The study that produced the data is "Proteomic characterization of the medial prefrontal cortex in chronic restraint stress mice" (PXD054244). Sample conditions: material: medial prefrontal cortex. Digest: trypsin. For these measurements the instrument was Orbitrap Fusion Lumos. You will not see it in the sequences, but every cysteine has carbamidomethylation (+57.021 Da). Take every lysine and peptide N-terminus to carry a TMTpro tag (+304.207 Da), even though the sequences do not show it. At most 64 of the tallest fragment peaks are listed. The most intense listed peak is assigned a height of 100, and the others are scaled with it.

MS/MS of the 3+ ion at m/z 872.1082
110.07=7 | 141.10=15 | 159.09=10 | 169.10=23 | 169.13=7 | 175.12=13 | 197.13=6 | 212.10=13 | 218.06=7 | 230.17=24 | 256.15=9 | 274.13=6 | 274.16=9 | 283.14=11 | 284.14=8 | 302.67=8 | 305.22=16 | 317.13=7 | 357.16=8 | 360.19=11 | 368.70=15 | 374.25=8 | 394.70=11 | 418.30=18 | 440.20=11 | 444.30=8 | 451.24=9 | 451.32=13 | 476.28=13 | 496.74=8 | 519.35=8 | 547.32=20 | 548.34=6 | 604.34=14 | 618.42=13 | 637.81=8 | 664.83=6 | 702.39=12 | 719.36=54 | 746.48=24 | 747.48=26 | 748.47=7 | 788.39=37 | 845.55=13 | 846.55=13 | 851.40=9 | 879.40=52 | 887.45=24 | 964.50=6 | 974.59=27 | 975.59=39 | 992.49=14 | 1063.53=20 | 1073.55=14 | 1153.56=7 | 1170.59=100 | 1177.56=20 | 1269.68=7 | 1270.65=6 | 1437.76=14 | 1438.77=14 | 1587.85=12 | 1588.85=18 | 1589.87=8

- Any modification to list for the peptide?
  No, none.

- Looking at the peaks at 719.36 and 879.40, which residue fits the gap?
  The gap amounts to 160.04; the matching residue is cysteine (C) with carbamidomethylation at residue mass 160.03.

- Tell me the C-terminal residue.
  It is arginine (R).

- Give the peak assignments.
  175.12 = y(1), 702.39 = y(6), 887.45 = y(8), 1073.55 = y(9), 1170.59 = y(10), 1269.68 = y(11), 1437.76 = y(13), 476.28 = b(2), 547.32 = b(3), 604.34 = b(4), 719.36 = b(5), 879.40 = b(6), 992.49 = b(7), 1063.53 = b(8), 1177.56 = b(9), 1153.56 = y(10)-17, 851.40 = a(6), 964.50 = a(7), 141.10 = internal-PA-28, 169.10 = internal-PA, 169.13 = internal-VP-28, 197.13 = internal-VP, 212.10 = internal-NP, 256.15 = internal-PW-28, 274.13 = internal-CL, 283.14 = internal-ANP, 284.14 = internal-PW, 159.09 = imm W, 305.22 = cleaved tag, 1438.77 = y(13) isotope

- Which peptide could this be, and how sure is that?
  1. GNAGDCLANPAVPWGQGVEIER	confident

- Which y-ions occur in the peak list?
  y1, y6, y8, y9, y10, y11 and y13.

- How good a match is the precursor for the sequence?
  The expected m/z is 872.1050, making the error +3.7 ppm.

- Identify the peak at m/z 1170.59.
  Ion y(10) is the peak at m/z 1170.59: the last 10 residues (PWGQGVEIER), charge 1+.

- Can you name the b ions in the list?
  b2, b3, b4, b5, b6, b7, b8 and b9.